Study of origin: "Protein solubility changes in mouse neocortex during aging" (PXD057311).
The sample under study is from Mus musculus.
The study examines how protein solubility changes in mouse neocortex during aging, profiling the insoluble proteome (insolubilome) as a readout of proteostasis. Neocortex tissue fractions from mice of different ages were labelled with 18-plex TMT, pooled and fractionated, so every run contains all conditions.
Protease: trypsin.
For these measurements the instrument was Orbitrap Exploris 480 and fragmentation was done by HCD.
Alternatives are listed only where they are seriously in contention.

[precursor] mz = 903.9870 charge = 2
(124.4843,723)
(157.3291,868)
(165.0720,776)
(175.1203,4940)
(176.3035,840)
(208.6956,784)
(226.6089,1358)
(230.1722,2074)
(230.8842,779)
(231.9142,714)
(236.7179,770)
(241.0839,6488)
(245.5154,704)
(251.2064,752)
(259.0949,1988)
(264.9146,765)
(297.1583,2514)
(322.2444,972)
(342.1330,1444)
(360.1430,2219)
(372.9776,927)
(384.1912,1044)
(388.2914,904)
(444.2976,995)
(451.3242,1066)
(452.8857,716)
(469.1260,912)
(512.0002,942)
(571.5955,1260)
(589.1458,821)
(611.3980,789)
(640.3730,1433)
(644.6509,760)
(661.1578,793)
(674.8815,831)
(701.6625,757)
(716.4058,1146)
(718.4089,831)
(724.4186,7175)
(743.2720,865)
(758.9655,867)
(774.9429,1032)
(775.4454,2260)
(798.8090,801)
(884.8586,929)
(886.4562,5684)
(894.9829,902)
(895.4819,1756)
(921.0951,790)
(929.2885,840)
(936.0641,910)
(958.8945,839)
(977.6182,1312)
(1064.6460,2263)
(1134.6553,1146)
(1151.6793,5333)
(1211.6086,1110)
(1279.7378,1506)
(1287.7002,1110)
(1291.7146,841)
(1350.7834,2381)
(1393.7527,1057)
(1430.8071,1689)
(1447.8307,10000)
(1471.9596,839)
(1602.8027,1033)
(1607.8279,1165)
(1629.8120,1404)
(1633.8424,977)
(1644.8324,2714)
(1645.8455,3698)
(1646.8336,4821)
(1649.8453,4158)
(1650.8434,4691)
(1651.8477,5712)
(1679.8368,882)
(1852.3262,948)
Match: (ac)-SETPAQSSIK(tmtpro)QER - confident, 99%
Modifications: acetylation on the N-terminus and a TMTpro tag on K10 | Chemical formula: C69[13C]7H128N20[15N]2O28 | Calculated monoisotopic mass: 1805.9444 Da | Backbone bonds with an ion: 8 of 12 | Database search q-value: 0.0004 | Organism: Mus musculus | Precursor neutral mass: 1805.959 Da
Ions assigned: y1 = 175.1203; b2-18 = 241.0839; b2 = 259.0949; internal-PAQ = 297.1583; b3-18 = 342.1330; b3 = 360.1430; internal-PAQS = 384.1912; y8^2 = 640.3730; y10^2 = 724.4186; y11^2 = 774.9429; precursor-18^2 = 894.9829; precursor-18^2 M+1 = 895.4819; y5 = 977.6182; y6 = 1064.6460; y7-17 = 1134.6553; y7 = 1151.6793; y8 = 1279.7378; y9 = 1350.7834; y10-17 = 1430.8071; y10 = 1447.8307